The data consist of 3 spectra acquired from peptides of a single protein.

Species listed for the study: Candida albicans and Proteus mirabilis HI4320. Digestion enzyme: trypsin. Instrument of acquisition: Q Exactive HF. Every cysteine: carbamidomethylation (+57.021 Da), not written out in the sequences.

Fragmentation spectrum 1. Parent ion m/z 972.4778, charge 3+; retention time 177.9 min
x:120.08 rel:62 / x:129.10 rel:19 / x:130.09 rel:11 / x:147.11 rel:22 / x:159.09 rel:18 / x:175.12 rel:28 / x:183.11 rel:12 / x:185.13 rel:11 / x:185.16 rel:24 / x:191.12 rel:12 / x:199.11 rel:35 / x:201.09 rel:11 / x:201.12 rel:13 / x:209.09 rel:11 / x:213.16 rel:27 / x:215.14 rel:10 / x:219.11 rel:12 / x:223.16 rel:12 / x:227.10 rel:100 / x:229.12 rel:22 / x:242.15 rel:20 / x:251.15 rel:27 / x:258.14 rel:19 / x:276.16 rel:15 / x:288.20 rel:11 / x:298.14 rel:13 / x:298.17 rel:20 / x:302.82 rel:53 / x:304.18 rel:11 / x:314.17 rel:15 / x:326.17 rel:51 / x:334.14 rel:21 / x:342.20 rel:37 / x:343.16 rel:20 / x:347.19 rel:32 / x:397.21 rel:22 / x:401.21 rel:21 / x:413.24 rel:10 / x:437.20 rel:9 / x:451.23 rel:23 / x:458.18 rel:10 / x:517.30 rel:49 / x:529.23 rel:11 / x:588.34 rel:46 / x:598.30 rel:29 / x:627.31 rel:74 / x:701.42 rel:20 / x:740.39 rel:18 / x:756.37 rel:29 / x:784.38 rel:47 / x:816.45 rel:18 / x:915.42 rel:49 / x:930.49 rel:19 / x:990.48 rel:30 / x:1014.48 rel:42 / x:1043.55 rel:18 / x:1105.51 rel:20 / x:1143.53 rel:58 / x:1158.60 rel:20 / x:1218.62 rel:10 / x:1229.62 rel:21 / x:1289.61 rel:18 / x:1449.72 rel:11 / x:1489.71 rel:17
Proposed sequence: HLAEFWMVEPEVAFADLNDIAGLAEK (confidence 99%)
Assigned peaks: 120.08 immonium F; 129.10 y1-H2O; 130.09 y1-NH3; 147.11 y1; 159.09 immonium W; 185.13 internal LA; 191.12 internal AF-CO; 199.11 internal EP-CO; 201.09 internal AE; 201.12 internal VE-CO; 209.09 internal EP-H2O; 219.11 internal AF; 223.16 a2; 227.10 internal EP; 229.12 internal VE; 242.15 internal IAG; 251.15 b2; 258.14 y2-H2O; 276.16 y2; 304.18 b3-H2O; 314.17 internal LAE; 326.17 internal VEP; 334.14 internal FAD; 343.16 internal DLN; 347.19 y3; 397.21 internal PEVA; 451.23 b4; 458.18 internal DLND; 517.30 y5; 588.34 y6; 598.30 b5; 701.42 y7; 784.38 b6; 816.45 y8; 915.42 b7; 930.49 y9; 1014.48 b8; 1143.53 b9; 1158.60 y11; 1229.62 y12
Another precursor seems to contribute: IVELAEALDSYIPEPER (2+, m/z 972.50): 175.12 y1; 213.16 b2; 342.20 b3; 401.21 y3; 627.31 y5; 740.39 y6; 990.48 y8; 1105.51 y9; 1489.71 y13

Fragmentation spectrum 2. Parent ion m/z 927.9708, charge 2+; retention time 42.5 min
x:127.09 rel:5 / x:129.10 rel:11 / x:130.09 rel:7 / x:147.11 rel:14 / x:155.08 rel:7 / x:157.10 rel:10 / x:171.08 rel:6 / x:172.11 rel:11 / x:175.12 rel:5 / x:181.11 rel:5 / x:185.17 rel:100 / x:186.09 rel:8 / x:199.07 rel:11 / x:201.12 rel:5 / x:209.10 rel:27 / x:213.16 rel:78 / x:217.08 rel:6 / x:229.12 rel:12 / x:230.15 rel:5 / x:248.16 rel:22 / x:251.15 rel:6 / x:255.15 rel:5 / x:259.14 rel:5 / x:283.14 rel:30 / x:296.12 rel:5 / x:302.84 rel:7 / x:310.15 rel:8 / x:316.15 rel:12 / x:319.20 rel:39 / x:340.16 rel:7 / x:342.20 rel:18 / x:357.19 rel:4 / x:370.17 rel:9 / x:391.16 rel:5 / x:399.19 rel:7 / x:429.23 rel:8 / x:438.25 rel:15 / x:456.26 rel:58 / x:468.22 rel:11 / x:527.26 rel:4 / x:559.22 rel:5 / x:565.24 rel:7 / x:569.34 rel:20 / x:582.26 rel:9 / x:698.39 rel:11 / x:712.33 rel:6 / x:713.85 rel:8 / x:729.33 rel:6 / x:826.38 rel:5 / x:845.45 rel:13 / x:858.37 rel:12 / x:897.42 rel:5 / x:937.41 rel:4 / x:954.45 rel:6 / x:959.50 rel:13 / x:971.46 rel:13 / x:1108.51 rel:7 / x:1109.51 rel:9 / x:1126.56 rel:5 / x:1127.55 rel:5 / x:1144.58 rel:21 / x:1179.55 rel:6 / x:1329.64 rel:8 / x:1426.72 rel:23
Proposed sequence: IVESPGQGQNFEIHATK (confidence 99%)
Assigned peaks: 127.09 internal PG-CO; 129.10 y1-H2O; 130.09 y1-NH3; 147.11 y1; 155.08 internal PG; 181.11 internal HA-CO; 185.17 a2; 186.09 internal GQ; 199.07 internal ES-H2O; 201.12 internal VE-CO; 209.10 internal HA; 213.16 b2; 217.08 internal ES; 229.12 internal VE; 230.15 y2-H2O; 248.16 y2; 251.15 internal IH; 283.14 internal PGQ; 310.15 internal HAT; 316.15 internal VES; 319.20 y3; 340.16 internal PGQG; 342.20 b3; 370.17 internal SPGQ; 391.16 internal NFE; 429.23 b4; 438.25 y4-H2O; 456.26 y4; 468.22 internal PGQGQ; 527.26 internal FEIH; 569.34 y5; 582.26 internal PGQGQN; 698.39 y6; 713.85 y13++; 845.45 y7; 959.50 y8; 1126.56 y10-H2O; 1127.55 y10-NH3; 1144.58 y10; 1329.64 y12; 1426.72 y13

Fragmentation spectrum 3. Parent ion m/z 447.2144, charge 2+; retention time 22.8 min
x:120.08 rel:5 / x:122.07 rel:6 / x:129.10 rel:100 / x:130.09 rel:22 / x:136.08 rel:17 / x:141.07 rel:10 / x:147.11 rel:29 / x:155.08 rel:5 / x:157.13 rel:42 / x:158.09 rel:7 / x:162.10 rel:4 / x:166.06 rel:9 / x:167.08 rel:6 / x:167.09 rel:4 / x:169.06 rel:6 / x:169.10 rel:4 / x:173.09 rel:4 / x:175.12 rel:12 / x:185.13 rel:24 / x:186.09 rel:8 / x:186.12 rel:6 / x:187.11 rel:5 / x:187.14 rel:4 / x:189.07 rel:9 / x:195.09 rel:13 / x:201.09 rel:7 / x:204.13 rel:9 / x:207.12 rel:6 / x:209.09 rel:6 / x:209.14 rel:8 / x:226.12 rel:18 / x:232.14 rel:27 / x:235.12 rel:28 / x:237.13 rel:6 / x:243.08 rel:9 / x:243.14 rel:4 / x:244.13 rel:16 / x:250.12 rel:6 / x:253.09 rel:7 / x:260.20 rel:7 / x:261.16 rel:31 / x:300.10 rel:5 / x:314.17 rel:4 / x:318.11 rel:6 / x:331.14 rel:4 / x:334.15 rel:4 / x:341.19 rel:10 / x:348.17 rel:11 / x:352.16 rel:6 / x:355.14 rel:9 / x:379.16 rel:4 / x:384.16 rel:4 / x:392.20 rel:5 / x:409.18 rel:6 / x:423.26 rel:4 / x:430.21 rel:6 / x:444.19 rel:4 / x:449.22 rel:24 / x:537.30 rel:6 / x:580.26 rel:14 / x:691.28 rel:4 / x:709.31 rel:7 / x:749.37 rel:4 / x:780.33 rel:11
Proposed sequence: LAEMGMNK (confidence 99%)
Assigned peaks: 129.10 y1-H2O; 130.09 y1-NH3; 147.11 y1; 157.13 a2; 185.13 b2; 243.14 y2-H2O; 244.13 y2-NH3; 261.16 y2; 300.10 internal EMG-H2O; 314.17 b3; 318.11 internal EMG; 392.20 y3; 449.22 y4; 580.26 y5; 691.28 y6-H2O; 709.31 y6; 780.33 y7

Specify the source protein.
Asparagine--tRNA ligase (asnS, B4EVB9, Proteus mirabilis).

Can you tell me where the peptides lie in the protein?
IVESPGQGQNFEIHATK (80-96), HLAEFWMVEPEVAFADLNDIAGLAEK (243-268), LAEMGMNK (407-414).

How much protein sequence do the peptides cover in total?
The peptides include 51 of the 466 residues of the protein (11%).